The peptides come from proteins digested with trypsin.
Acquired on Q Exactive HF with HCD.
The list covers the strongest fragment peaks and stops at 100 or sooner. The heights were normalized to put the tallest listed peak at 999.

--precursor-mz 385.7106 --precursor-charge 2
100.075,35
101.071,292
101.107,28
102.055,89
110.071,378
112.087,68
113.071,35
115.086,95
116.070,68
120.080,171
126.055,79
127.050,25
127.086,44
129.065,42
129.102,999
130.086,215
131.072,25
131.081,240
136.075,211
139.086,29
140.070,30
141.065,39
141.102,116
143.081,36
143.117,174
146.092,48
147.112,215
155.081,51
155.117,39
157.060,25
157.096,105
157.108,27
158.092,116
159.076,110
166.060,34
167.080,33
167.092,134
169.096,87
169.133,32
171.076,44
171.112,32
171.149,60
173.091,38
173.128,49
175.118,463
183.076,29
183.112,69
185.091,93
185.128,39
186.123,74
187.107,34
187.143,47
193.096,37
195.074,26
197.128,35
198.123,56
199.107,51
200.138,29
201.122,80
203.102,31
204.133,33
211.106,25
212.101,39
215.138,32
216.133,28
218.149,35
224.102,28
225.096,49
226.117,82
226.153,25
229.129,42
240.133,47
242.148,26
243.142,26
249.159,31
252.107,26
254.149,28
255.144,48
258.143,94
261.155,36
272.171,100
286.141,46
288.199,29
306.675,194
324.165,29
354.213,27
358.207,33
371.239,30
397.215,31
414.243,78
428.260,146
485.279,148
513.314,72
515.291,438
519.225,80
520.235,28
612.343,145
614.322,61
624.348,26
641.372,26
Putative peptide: SAPSGPVR (prob. 75%)
Peak identities: 175.12 y1, 515.29 y5, 131.08 a2, 306.68 y6²⁺, 428.26 y4, 612.34 y6, 158.09 y1-NH3, 159.08 b2, 112.09 immonium R-NH3, 141.07 b2-H2O, 371.24 y3, 254.15 internal GPV, 157.11 y1-H2O, 354.21 y3-NH3